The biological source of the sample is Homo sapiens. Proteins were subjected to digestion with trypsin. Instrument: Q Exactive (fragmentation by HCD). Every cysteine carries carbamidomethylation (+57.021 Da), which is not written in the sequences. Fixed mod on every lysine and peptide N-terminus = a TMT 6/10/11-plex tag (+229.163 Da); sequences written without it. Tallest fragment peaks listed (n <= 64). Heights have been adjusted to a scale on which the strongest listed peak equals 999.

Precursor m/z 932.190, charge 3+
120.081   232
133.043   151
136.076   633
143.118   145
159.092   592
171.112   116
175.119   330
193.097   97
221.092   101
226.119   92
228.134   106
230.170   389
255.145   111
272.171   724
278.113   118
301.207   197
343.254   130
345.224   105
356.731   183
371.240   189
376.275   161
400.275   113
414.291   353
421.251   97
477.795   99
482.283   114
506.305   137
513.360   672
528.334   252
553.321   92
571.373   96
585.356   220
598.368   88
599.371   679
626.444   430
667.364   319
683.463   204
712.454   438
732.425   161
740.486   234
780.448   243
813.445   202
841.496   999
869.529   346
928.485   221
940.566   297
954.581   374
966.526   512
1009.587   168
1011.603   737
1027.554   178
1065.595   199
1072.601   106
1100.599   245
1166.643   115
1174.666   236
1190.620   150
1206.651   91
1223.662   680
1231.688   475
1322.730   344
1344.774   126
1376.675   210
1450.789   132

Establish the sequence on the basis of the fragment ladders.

The precursor at m/z 932.190, charge 3+, has a neutral mass of 2793.548 Da.

The y series goes from the C-terminus, and its starting value is water plus a proton (19.018):
y1 175.119: +156.101 = R
y3 345.224: +170.105 = tentatively A + V, or G + L/I, order unknown
y4 482.283: +137.059 = H
y5 553.321: +71.038 = A
y6 667.364: +114.043 = N
y7 780.448: +113.084 = L/I
y8 966.526: +186.078 = W
y9 1065.595: +99.069 = V
y10 1166.643: +101.048 = T
y11 1223.662: +57.019 = G
y12 1322.730: +99.068 = V
y13 1450.789: +128.059 = Q
Gap from the last y ion to MH+: 1343.77 = a gap, not read here

Reading from the N-terminal end, the b series starts at a proton (1.007):
b1 343.254: +342.247 = L/I with the terminal +229.16
b2 400.275: +57.021 = G
b3 528.334: +128.059 = Q
b4 599.371: +71.037 = A
b5 712.454: +113.083 = L/I
b6 841.496: +129.042 = E
b7 954.581: +113.085 = L/I
b8 1011.603: +57.022 = G
b9 1174.666: +163.063 = Y
b10 1231.688: +57.022 = G
b11 1344.774: +113.086 = L/I

Result: LGQALELGYGLQVGTVWLNAH[170.105 Da]R, incomplete where a mass is shown. I and L are not distinguished.

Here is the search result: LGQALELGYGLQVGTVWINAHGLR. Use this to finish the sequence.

- GL: calculated 170.106, observed 170.105
Whole peptide: calculated 2793.549 Da, measured 2793.548.

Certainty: 99%
Ion assignments: 175.119 [y1], 345.224 [y3], 482.283 [y4], 553.321 [y5], 667.364 [y6], 780.448 [y7], 966.526 [y8], 1065.595 [y9], 1166.643 [y10], 1223.662 [y11], 1322.730 [y12], 1450.789 [y13], 343.254 [b1], 400.275 [b2], 528.334 [b3], 599.371 [b4], 712.454 [b5], 841.496 [b6], 954.581 [b7], 1011.603 [b8], 1174.666 [b9], 1231.688 [b10], 1344.774 [b11], 571.373 [a4], 143.118 [LG-CO internal], 171.112 [LG internal], 193.097 [GY-CO internal], 221.092 [GY internal], 228.134 [QV internal], 278.113 [GYG internal], 136.076 [immonium Y], 159.092 [immonium W], 230.170 [intact tag]